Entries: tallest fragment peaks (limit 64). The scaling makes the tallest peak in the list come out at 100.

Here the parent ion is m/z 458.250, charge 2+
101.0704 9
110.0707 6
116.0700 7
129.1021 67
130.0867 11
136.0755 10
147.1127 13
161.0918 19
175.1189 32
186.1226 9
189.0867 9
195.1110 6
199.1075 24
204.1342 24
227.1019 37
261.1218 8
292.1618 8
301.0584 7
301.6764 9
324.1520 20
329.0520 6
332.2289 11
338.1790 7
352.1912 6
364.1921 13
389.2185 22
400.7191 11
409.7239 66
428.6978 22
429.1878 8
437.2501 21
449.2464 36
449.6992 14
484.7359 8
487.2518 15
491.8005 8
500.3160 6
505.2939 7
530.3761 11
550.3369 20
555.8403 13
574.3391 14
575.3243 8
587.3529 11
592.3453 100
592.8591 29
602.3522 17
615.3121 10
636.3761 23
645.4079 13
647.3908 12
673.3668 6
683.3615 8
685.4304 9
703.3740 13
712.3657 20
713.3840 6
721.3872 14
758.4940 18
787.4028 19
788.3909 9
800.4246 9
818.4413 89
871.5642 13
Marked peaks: 147.1127 y1, 204.1342 y2, 332.2289 y3, 592.3453 y5, 721.3872 y6, 818.4413 y7, 409.7239 y7++, 195.1110 b2, 324.1520 b3, 712.3657 b6, 129.1021 y1-H2O, 130.0867 y1-NH3, 186.1226 y2-H2O, 575.3243 y5-NH3, 703.3740 y6-H2O, 352.1912 y6-H2O++, 800.4246 y7-H2O, 400.7191 y7-H2O++, 449.2464 prec-H2O++, 199.1075 int. PE-CO, 227.1019 int. PE, 261.1218 int. PY, 389.2185 int. PYK, 615.3121 int. PEPYK, 136.0755 imm(Y)
What it could be: {"PPEPYKGK": "99%"}
PTMs: none
Molecular formula: C43H66N10O12
Calculated mass: 914.4862 Da
Intensity explained: 57%
From protein: Large ribosomal subunit protein uL6 (rplF, B2UQM5)
Position in protein: 153-160
Neutral mass: 914.485 Da
Residues the ladder does not order: P4-Y5

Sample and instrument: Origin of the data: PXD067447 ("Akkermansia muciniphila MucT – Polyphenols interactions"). Sample: Akkermansia muciniphila ATCC BAA-835. Sample details: strain: MucT (ATCC BAA-835); material: cells; medium: basal medium; treatment: vehicle control; time: 12 h. Digestion protease: trypsin. MS/MS on Orbitrap Exploris 480, fragmentation by HCD.